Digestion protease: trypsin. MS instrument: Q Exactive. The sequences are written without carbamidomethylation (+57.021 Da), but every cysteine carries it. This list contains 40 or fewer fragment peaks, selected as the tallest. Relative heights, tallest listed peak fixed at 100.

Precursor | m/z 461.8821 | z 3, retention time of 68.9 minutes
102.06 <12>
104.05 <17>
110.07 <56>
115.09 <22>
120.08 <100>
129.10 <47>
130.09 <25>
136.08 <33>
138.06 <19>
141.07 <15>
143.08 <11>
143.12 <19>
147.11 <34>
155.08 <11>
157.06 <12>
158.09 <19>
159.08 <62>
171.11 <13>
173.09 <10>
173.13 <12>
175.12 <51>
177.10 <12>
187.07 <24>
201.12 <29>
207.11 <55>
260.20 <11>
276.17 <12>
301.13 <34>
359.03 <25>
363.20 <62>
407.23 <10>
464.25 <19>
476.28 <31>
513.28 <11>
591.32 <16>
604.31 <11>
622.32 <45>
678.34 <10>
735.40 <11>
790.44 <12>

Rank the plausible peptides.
{"YHNGFSSDLSTR": 0.99}

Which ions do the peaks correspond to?
mz,ion
110.07,Imm-H
120.08,Imm-F
136.08,Imm-Y
158.09,y1-17
173.13,LS-28 internal
175.12,y1
201.12,LS internal
276.17,y2
301.13,b2
363.20,y3
476.28,y4
678.34,y6
Looks chimeric with: DAIGTGPYK [z=2] - y1 147.11, b2 187.07, y3 407.23, y4 464.25, y6 622.32, y7 735.40